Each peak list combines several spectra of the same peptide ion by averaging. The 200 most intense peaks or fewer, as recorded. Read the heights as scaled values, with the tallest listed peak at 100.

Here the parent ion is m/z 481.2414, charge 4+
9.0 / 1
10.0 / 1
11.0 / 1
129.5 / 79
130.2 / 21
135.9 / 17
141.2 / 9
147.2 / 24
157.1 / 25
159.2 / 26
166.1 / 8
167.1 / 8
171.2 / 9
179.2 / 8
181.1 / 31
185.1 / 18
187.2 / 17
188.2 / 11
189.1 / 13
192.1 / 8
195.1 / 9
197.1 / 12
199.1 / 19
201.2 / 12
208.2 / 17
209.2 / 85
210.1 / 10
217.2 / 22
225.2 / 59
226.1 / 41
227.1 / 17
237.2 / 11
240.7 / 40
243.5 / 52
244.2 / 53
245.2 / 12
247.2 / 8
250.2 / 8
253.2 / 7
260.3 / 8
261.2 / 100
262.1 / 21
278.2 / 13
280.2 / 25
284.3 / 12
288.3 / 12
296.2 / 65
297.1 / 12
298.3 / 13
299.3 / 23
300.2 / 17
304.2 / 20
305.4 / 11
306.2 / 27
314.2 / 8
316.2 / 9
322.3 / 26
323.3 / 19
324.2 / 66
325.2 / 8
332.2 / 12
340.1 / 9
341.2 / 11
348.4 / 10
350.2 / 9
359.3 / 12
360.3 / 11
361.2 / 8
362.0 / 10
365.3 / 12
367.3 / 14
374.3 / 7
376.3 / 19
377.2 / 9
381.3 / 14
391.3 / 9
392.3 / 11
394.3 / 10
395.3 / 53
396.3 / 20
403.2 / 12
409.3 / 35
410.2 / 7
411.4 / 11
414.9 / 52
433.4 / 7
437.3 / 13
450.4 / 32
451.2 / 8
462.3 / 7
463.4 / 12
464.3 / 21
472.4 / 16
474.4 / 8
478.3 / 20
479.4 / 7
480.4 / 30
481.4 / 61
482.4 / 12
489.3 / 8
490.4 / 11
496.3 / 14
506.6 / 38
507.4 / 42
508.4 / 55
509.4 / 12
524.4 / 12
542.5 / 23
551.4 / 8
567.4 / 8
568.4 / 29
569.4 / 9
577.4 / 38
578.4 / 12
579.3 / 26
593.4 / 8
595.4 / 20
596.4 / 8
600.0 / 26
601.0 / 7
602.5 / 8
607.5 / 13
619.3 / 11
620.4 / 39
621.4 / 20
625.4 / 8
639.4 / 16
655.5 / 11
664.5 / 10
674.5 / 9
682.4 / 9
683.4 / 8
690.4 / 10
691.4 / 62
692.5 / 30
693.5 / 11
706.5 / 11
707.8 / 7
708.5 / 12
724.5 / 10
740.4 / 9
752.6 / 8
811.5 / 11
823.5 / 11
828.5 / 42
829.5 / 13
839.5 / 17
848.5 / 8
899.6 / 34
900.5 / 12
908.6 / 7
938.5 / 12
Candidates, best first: {"VSHALSEDALAHALMDNK": 0.99}
Calculated mass: 1920.9364 Da; Matched intensity: 38%; Order not fixed by the main ion series: V1-S2, A9-L10
Assignments: y1-NH3 (130.2) | y1 (147.2) | a2 (159.2) | b2 (187.2) | y2 (261.2) | a3 (296.2) | b3-H2O (306.2) | b3 (324.2) | y3-NH3 (359.3) | y3 (376.3) | b4 (395.3) | b4 isotope (396.3) | y7++ (414.9) | y8++ (450.4) | y4-H2O (489.3) | b5-H2O (490.4) | y4 (507.4) | b5 (508.4) | b5 isotope (509.4) | y10++ (542.5) | a6 (567.4) | b6-H2O (577.4) | b6-H2O isotope (578.4) | b6 (595.4) | b6 isotope (596.4) | y11++ (600.0) | y5 (620.4) | y5 isotope (621.4) | y12++ (664.5) | y6 (691.4) | y6 isotope (692.5) | b7-H2O (706.5) | y13++ (707.8) | b7 (724.5) | y7-NH3 or a8 (811.5) | y7 (828.5) | y7 isotope (829.5) | b8 (839.5) | y8 (899.6) | y8 isotope (900.5)

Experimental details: The material is from Zea mays. Fragmented by HCD. Fragment masses are of low resolution, good to about 0.5 m/z.